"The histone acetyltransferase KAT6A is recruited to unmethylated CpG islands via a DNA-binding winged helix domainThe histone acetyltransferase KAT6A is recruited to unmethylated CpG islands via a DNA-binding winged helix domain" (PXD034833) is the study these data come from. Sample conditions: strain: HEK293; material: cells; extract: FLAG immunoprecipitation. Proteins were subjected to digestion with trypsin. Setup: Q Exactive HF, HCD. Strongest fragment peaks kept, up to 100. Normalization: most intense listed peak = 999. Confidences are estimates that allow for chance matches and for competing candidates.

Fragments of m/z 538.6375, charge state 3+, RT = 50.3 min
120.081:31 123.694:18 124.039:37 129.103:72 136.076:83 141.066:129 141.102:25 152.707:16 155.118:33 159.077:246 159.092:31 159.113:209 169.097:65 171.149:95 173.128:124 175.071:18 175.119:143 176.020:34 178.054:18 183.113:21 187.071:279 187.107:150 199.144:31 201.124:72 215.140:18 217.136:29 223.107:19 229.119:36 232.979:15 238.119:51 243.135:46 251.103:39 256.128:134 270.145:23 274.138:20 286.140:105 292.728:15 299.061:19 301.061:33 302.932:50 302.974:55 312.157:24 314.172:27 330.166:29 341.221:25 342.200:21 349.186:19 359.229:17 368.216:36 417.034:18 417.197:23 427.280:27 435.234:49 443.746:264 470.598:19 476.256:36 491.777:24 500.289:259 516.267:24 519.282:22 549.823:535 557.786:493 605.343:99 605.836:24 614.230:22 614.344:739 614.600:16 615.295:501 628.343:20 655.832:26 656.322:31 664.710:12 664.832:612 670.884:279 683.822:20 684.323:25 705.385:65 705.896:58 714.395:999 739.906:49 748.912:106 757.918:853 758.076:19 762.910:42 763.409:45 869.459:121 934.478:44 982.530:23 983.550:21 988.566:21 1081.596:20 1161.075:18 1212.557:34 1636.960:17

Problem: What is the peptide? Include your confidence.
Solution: VSSLEVLPNRVASSR
Match probability: 0.99

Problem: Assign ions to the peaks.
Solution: 141.066 is int. AS-H2O | 159.077 is int. AS | 159.113 is a2 | 169.097 is b2-H2O | 173.128 is int. SL-CO | 175.071 is int. SS | 175.119 is y1 | 183.113 is int. SL-H2O | 187.107 is b2 | 201.124 is int. SL | 215.140 is int. LE-CO | 229.119 is int. EV | 243.135 is int. LE | 256.128 is b3-H2O | 274.138 is b3 | 312.157 is int. SLE-H2O | 330.166 is int. SLE | 342.200 is int. LEV | 349.186 is y3 | 417.197 is int. SSLE | 435.234 is y8-NH3++ | 443.746 is y8++ | 491.777 is y9-NH3++ | 500.289 is y9++ | 516.267 is b5 | 519.282 is y5 | 549.823 is y10++ | 605.343 is y11-H2O++ | 605.836 is y11-NH3++ | 614.344 is y11++ | 670.884 is y12++ | 705.896 is y13-NH3++ | 714.395 is y13++ | 748.912 is y14-H2O++ | 757.918 is y14++ | 869.459 is y8-NH3 | 982.530 is y9-NH3

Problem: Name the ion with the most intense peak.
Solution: m/z: 714.395 | Ion: y13++ | Description: the last 13 residues (SLEVLPNRVASSR), charge 2+

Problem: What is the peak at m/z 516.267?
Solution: The peak at m/z 516.267 belongs to b5, i.e. the first 5 residues (VSSLE), charge 1+.